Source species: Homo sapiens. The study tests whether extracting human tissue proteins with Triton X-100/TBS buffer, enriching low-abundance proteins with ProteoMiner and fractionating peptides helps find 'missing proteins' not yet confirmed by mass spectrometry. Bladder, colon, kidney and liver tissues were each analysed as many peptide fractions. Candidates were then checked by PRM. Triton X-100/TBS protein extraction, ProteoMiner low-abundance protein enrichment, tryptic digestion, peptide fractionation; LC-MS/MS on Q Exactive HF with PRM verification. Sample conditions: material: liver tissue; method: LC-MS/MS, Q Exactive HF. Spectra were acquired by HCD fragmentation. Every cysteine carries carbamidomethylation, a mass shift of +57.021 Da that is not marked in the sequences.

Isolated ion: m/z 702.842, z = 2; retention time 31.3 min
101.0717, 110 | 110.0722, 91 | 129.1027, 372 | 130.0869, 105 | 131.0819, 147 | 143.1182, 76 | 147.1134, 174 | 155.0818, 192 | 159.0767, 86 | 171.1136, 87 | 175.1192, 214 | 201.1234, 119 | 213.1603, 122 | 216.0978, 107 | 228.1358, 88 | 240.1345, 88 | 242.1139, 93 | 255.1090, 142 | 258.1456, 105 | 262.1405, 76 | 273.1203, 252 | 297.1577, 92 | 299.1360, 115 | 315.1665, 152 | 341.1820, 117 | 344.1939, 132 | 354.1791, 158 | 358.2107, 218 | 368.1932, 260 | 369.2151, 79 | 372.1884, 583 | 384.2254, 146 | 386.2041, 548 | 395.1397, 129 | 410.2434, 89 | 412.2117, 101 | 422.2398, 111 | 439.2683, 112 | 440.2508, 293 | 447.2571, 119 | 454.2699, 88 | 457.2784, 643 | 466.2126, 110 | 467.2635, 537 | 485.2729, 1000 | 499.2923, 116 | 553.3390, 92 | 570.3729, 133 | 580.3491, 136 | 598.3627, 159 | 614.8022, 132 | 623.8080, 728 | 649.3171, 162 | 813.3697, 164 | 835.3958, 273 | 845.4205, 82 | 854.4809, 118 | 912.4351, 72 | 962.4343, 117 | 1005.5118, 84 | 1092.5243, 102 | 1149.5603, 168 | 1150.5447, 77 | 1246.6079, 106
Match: SAPGSGIWSDGKDK
Reliability: 0.99
PTMs: none | Molecular formula: C60H93N17O22 | Calculated mass: 1403.6681 Da | Bonds covered: 8 of 13 | Species: Homo sapiens | Measured neutral mass: 1403.669 Da | Order not shown by the fragments: S1-A2, S5-I7, S9-D10, G11-K12
Annotation: y1-H2O at 129.10, y1-NH3 at 130.09, a2 at 131.08, y1 at 147.11, b2 at 159.08, a3 at 228.14, SGI-H2O internal at 240.13, PGS internal at 242.11, SGI internal at 258.15, y2 at 262.14, PGSG internal at 299.14, GSGI internal at 315.17, y4 at 447.26, y12-H2O 2+ at 614.80, y12 2+ at 623.81, y6 at 649.32, y7 at 835.40, y10 at 1092.52, y11 at 1149.56, y12 at 1246.61